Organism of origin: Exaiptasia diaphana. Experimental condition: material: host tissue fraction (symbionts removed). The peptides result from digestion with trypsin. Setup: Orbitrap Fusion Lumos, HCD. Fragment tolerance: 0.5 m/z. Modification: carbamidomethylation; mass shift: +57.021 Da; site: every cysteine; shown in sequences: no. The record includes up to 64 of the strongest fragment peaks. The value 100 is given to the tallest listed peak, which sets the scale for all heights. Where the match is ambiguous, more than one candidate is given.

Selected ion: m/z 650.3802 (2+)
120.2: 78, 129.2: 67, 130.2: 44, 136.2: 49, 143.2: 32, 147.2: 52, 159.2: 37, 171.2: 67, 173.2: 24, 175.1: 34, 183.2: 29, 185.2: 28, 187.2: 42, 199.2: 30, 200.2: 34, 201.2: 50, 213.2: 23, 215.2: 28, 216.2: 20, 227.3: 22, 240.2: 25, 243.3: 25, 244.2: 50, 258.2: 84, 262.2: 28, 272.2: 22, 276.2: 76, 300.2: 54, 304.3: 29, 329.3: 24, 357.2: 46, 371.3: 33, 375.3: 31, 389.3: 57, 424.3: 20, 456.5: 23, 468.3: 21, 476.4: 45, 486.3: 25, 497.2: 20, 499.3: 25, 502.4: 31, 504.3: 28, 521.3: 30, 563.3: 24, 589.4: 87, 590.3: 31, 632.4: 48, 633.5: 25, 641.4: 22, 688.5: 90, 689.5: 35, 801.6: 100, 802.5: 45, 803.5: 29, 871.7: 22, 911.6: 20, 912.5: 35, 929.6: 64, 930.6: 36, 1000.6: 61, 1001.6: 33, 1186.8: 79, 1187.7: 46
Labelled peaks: y1 (147.2) | y2 (276.2) | y3 (389.3) | y4 (502.4) | y5 (589.4) | y6 (688.5) | y7 (801.6) | y8 (929.6) | y9 (1000.6) | y11 (1186.8) | b2 (171.2) | b3 (300.2) | b4 (371.3) | b5 (499.3) | b9 (911.6) | y1-H2O (129.2) | y8-H2O++ (456.5) | a2 (143.2) | a3 (272.2) | precursor-H2O++ (641.4) | y5 13C (590.3) | y6 13C (689.5) | y7 13C (802.5) | y8 13C (930.6) | y9 13C (1001.6) | y11 13C (1187.7)
Interpretation: IGEAQLVSLLEK (0.99)
Modifications: none | Molecular formula: C58H102N14O19 | Monoisotopic mass: 1298.7446 Da | Mass error: +1.0 ppm | Observed mass: 1298.746 Da